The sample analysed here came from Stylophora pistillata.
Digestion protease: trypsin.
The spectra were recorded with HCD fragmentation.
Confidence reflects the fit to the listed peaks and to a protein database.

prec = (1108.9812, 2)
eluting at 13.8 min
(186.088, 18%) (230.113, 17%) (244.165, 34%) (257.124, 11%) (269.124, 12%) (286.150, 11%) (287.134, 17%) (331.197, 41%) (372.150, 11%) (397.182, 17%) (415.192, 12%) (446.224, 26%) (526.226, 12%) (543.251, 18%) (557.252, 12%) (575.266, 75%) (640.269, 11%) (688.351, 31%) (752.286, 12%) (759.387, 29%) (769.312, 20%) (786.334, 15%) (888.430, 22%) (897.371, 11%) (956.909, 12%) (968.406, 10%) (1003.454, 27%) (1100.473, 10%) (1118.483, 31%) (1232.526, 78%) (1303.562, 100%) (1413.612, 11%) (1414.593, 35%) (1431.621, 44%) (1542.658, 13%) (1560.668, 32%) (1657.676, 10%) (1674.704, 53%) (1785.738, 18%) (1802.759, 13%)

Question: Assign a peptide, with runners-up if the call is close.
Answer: ANTQQNEQANDDEAIEDSPK
How sure: high, 99%

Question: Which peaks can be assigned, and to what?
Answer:
- 186.088: b2
- 230.113: int TQ
- 244.165: y2
- 257.124: int QQ
- 269.124: b3-H2O
- 287.134: b3
- 331.197: y3
- 372.150: int QNE
- 397.182: b4-H2O
- 415.192: b4
- 446.224: y4
- 526.226: b5-NH3
- 543.251: b5
- 557.252: y5-H2O
- 575.266: y5
- 640.269: b6-NH3
- 688.351: y6
- 759.387: y7
- 769.312: b7-NH3
- 786.334: b7
- 888.430: y8
- 897.371: b8-NH3
- 956.909: y17-H2O++
- 968.406: b9-NH3
- 1003.454: y9
- 1100.473: prec-NH3++
- 1118.483: y10
- 1232.526: y11
- 1303.562: y12
- 1413.612: y13-H2O
- 1414.593: y13-NH3
- 1431.621: y13
- 1542.658: y14-H2O
- 1560.668: y14
- 1657.676: y15-NH3
- 1674.704: y15
- 1785.738: y16-NH3
- 1802.759: y16